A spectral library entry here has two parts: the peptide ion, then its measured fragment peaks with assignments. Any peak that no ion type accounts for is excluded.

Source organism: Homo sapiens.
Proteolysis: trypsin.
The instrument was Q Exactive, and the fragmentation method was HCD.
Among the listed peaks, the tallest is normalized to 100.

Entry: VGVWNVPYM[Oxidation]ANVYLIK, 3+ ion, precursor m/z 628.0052
129.103 ... 46 a2; 130.087 ... 30 y1-17; 136.076 ... 100 Y immonium; 147.113 ... 49 y1; 157.098 ... 19 b2; 159.092 ... 95 W immonium;
256.166 ... 13 b3; 260.198 ... 32 y2; 373.281 ... 12 y3; 400.199 ... 14 internal VWN; 408.159 ... 19 internal PYM[Oxidation]; 536.346 ... 21 y4;
539.262 ... 19 b5-17; 556.290 ... 22 b5; 614.327 ... 17 y10^2; 638.332 ... 15 b6-17; 655.360 ... 23 b6; 749.460 ... 10 y6;
820.495 ... 22 y7; 903.535 ... 11 y8-64; 967.536 ... 13 y8
ID confidence: high